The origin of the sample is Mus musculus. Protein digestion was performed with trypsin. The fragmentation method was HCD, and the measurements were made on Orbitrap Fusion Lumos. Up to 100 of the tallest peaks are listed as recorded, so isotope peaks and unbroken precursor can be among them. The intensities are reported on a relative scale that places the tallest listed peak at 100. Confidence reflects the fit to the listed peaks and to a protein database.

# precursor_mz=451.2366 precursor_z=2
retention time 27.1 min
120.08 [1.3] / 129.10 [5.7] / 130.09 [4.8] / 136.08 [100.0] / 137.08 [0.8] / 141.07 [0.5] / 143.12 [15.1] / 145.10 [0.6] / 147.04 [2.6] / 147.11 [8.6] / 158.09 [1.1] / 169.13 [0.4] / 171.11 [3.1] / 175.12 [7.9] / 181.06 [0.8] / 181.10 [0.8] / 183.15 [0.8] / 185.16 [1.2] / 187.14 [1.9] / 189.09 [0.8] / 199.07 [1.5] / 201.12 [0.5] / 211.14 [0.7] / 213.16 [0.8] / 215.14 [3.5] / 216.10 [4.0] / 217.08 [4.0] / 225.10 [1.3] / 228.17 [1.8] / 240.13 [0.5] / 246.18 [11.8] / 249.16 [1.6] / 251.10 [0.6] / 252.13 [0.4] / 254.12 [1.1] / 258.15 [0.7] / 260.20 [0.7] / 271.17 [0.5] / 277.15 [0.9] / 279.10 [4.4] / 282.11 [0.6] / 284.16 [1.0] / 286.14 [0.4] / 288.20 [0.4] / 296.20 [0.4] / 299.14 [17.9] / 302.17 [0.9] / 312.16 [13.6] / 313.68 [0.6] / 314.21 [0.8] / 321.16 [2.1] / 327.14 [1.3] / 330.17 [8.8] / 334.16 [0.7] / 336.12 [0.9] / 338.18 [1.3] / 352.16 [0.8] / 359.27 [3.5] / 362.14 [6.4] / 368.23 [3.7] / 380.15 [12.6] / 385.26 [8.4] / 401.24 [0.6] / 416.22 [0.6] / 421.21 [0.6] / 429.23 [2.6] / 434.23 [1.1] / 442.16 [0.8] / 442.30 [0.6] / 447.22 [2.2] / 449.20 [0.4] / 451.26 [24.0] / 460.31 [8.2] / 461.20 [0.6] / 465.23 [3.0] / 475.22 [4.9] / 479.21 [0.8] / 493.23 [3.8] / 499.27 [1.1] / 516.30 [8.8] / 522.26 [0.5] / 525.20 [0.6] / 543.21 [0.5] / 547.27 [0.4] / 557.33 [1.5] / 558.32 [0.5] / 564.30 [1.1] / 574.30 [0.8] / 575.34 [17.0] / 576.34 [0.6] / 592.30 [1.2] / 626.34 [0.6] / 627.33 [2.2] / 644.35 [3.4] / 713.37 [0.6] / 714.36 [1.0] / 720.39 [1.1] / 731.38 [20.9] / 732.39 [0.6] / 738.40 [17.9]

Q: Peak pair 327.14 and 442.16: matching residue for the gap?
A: The interval measures 115.02 and matches aspartate (D), residue mass 115.03.

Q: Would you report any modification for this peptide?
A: No reportable modification.

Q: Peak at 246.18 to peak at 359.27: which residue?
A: The gap amounts to 113.09; the matching residue is leucine or isoleucine (L/I) at residue mass 113.08.

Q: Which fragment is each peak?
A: 147.11 (y1), 246.18 (y2), 359.27 (y3), 460.31 (y4), 575.34 (y5), 738.40 (y6), 327.14 (b2), 442.16 (b3), 543.21 (b4), 129.10 (y1-H2O), 130.09 (y1-NH3), 228.17 (y2-H2O), 442.30 (y4-H2O), 557.33 (y5-H2O), 558.32 (y5-NH3), 720.39 (y6-H2O), 525.20 (b4-H2O), 299.14 (a2), 185.16 (LV-CO internal), 187.14 (TL-CO internal), 189.09 (DT-CO internal), 199.07 (DT-H2O internal), 213.16 (LV internal), 215.14 (TL internal), 217.08 (DT internal), 251.10 (YD-CO internal), 279.10 (YD internal), 296.20 (TLV-H2O internal), 312.16 (DTL-H2O internal), 314.21 (TLV internal), 330.17 (DTL internal), 362.14 (YDT-H2O internal), 380.15 (YDT internal), 429.23 (DTLV internal), 493.23 (YDTL internal), 136.08 (immonium Y), 137.08 (immonium Y iso1)

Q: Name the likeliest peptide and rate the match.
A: YYDTLVK (prob. 0.99)

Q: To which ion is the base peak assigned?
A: The annotation at m/z 136.08 is immonium Y, which stands for the immonium ion of tyrosine.

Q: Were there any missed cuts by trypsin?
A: The peptide contains none.

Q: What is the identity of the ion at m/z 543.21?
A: Identity of m/z 543.21: b4 - the first 4 residues (YYDT), charge 1+.